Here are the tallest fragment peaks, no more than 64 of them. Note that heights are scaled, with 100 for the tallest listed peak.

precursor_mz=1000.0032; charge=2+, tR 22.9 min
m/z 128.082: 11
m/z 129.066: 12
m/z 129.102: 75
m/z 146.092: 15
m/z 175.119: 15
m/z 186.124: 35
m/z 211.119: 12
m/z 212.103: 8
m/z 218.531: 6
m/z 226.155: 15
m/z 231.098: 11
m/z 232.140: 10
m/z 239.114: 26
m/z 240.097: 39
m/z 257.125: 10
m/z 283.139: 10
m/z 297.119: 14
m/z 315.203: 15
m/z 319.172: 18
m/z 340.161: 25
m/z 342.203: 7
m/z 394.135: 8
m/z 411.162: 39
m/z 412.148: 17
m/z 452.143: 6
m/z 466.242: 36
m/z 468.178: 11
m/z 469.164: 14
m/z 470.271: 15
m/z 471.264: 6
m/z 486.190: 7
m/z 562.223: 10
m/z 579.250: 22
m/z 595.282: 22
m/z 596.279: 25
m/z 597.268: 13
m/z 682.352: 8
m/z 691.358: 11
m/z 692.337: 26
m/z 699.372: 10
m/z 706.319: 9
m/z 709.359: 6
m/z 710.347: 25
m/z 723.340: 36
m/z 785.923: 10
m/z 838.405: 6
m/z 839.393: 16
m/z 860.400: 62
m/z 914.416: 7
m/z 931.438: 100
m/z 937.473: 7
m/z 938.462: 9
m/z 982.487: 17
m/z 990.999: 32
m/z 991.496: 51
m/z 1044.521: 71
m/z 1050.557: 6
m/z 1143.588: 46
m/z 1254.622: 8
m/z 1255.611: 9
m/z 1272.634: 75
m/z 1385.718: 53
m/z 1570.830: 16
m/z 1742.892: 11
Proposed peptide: QQGDGKIEVIAHQEFSGR
P(correct): 99%
Mods: none
Mass error: -0.0 ppm
Share of listed intensity explained: 74%
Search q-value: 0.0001
Source protein: Ribosomal protein L22e (AA0117_g3640, A0A177DWT7)
Protein positions: 63-80
Specificity: one end was not made by the enzyme
Order not shown by the fragments: G3-D4
Identified fragments: 175.12 (y1+), 186.12 (int GK), 232.14 (y2+), 239.11 (b2-H2O+), 240.10 (b2-NH3+), 257.13 (b2+), 297.12 (b3-NH3+), 319.17 (y3+), 342.20 (int IEV), 411.16 (b4-H2O+), 412.15 (b4-NH3+), 466.24 (y4+), 469.16 (b5-NH3+), 486.19 (b5+), 595.28 (y5+), 596.28 (b6-H2O+), 597.27 (b6-NH3+), 706.32 (y6-NH3+), 709.36 (b7-H2O+), 710.35 (b7-NH3+), 723.34 (y6+), 785.92 (y14++), 838.41 (b8-H2O+), 839.39 (b8-NH3+), 860.40 (y7+), 914.42 (y8-NH3+), 931.44 (y8+), 937.47 (b9-H2O+), 938.46 (b9-NH3+), 991.00 (p-H2O++), 991.50 (p-NH3++), 1044.52 (y9+), 1050.56 (b10-H2O+), 1143.59 (y10+), 1254.62 (y11-H2O+), 1255.61 (y11-NH3+), 1272.63 (y11+), 1385.72 (y12+), 1570.83 (y14+), 1742.89 (y16+)

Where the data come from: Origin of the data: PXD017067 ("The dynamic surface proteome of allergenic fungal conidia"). Recorded for this sample: organism: Alternaria alternata; material: resting conidia. The protease here was trypsin. Measured on Q Exactive.